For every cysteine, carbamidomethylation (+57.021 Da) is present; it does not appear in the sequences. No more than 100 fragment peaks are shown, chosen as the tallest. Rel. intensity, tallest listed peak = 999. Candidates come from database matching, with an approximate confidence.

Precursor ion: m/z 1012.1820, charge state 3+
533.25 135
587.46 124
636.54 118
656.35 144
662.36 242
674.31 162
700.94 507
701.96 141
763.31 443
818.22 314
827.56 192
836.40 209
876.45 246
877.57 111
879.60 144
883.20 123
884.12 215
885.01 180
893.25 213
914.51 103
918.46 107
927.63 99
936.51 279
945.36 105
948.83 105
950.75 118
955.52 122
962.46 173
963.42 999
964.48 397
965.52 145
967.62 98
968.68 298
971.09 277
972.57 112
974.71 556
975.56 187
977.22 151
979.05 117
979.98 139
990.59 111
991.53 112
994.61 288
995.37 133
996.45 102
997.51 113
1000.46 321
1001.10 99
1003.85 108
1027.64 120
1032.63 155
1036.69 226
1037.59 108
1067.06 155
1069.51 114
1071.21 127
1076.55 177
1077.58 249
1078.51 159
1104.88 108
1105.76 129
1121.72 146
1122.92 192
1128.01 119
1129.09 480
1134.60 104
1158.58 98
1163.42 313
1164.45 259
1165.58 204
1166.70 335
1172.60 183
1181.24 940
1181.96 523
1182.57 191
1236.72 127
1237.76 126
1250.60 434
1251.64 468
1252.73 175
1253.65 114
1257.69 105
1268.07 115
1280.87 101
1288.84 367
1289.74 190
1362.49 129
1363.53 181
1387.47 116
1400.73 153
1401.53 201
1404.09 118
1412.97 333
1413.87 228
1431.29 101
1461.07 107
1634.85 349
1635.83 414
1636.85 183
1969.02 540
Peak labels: 533.25 (y5); 662.36 (y6); 763.31 (y7); 876.45 (y8); 963.42 (y9); 1076.55 (y10); 1163.42 (y11); 1250.60 (y12); 1363.53 (y13); 1634.85 (y16); 818.22 (y16++); 1032.63 (y19++); 1181.24 (y22++); 1288.84 (y24++); 1412.97 (y26++); 1461.07 (y27++); 974.71 (y27+++); 674.31 (b6); 1134.60 (b10); 636.54 (b11++); 1400.73 (b12); 700.94 (b12++); 836.40 (b15++); 936.51 (b17++); 979.98 (b18++); 1036.69 (b19++); 1251.64 (b23++); 1387.47 (b26++); 971.09 (b18-H2O++); 1027.64 (b19-H2O++); 877.57 (y8 13C); 964.48 (y9 13C); 1164.45 (y11 13C); 1635.83 (y16 13C)
Putative IDs:
- IPTFSQPSIYHEPSSISSISLTESALSR [near certain, 99%]
Formula: C134H212N34O46
Mass error: -1.8 ppm
Bonds covered: 18 of 27
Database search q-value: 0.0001
Measured neutral mass: 3033.524 Da

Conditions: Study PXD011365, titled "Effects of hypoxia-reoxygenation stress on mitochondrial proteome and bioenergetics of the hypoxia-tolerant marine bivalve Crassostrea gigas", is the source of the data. This sample is of Magallana gigas origin. The sample: material: gill mitochondria; extract: phosphoprotein-enriched mitochondrial proteins. Proteins were subjected to digestion with trypsin. Precursor fragmentation: CID. The fragment scans are low resolution (about ±0.5 m/z).